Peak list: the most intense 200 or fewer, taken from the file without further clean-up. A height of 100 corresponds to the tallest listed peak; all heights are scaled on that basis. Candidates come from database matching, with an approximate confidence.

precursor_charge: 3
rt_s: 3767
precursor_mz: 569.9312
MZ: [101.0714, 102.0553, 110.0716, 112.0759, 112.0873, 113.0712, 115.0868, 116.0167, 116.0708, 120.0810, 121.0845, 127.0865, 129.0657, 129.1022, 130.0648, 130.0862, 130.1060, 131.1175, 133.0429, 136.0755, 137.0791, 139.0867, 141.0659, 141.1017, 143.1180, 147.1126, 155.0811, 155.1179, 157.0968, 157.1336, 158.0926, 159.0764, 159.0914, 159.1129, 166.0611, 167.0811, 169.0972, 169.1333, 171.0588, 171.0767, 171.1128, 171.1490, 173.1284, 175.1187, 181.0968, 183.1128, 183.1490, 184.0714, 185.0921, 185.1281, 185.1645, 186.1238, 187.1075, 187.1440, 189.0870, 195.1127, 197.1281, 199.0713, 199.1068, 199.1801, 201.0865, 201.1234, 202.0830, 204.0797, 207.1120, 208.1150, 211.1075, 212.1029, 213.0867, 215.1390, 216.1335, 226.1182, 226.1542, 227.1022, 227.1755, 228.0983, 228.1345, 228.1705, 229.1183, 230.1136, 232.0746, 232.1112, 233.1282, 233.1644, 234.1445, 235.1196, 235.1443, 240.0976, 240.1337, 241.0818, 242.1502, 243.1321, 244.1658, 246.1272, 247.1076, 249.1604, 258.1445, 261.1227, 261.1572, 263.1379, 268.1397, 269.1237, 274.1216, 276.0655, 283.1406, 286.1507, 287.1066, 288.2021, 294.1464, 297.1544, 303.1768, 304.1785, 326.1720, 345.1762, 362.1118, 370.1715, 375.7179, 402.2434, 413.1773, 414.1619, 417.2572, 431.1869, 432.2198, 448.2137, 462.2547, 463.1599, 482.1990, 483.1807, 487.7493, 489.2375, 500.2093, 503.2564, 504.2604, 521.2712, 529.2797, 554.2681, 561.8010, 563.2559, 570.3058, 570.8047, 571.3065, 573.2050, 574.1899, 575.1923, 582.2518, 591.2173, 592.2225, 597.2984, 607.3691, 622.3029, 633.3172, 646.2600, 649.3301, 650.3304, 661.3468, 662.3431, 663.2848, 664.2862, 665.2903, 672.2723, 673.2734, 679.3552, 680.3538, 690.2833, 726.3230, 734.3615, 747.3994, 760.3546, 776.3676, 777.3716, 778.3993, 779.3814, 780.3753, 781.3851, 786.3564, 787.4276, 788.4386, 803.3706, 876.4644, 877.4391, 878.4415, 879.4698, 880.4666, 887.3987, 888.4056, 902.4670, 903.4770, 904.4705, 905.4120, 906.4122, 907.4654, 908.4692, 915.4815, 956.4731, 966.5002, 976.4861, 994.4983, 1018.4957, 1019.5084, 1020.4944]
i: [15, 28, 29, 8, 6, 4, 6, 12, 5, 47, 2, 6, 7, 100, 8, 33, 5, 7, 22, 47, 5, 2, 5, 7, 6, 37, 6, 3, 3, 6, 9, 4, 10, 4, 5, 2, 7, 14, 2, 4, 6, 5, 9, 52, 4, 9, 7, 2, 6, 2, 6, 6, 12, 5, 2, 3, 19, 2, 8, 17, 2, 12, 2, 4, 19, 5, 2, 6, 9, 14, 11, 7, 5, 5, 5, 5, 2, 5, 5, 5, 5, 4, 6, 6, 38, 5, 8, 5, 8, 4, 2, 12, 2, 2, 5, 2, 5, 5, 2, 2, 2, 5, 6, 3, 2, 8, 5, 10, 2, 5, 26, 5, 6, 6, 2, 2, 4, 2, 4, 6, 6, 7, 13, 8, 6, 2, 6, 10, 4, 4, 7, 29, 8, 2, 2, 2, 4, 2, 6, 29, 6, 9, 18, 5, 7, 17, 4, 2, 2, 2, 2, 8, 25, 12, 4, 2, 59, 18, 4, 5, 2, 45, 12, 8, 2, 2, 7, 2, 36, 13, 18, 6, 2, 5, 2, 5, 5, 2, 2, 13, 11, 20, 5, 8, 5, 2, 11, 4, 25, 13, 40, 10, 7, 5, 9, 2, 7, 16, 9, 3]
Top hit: QTSNC[Carbamidomethyl]VLEIC[Carbamidomethyl]AEQR
Estimated confidence: confident
Theoretical neutral mass: 1706.7716 Da | Precursor mass error: +0.1 ppm | Matched intensity: 29% | Bonds covered: 11 of 13 | Protein match: Nck-associated protein 1-like (NCKAP1L, P55160) | Species: Homo sapiens | Stretches of unproven order: Q1-T2, S3-N4
Peak annotations: y1 (175.12) | y2 (303.18) | y3 (432.22) | y4 (503.26) | y5 (663.28) | y6 (776.37) | y7 (905.41) | y8 (1018.50) | b2 (230.11) | b4 (431.19) | b5 (591.22) | b6 (690.28) | b7 (803.37) | y1-NH3 (158.09) | y2-NH3 (286.15) | y5-NH3 (646.26) | y7-H2O (887.40) | b2-H2O (212.10) | b2-NH3 (213.09) | b4-H2O (413.18) | b4-NH3 (414.16) | b5-H2O (573.21) | b5-NH3 (574.19) | b6-H2O (672.27) | a1 (101.07) | internal SNC[Carbamidomethyl] (362.11) | internal TSNC[Carbamidomethyl] (463.16) | imm. E (102.06) | imm. R-NH3 (112.09) | imm. C(cam) (133.04) | y2 M+1 (304.18) | y4 M+1 (504.26) | b5-NH3 M+1 (575.19) | b5 M+1 (592.22) | y5 M+1 (664.29) | y5 M+2 (665.29) | b6-H2O M+1 (673.27) | y6 M+1 (777.37) | y7-H2O M+1 (888.41) | y7 M+1 (906.41)

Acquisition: Species: Homo sapiens. Experimental condition: material: peripheral blood mononuclear cells; treatment: inflammatory stimulation; extract: nuclear proteins; method: Q Exactive LC-MS/MS. Digestion: trypsin. MS/MS fragmentation: HCD.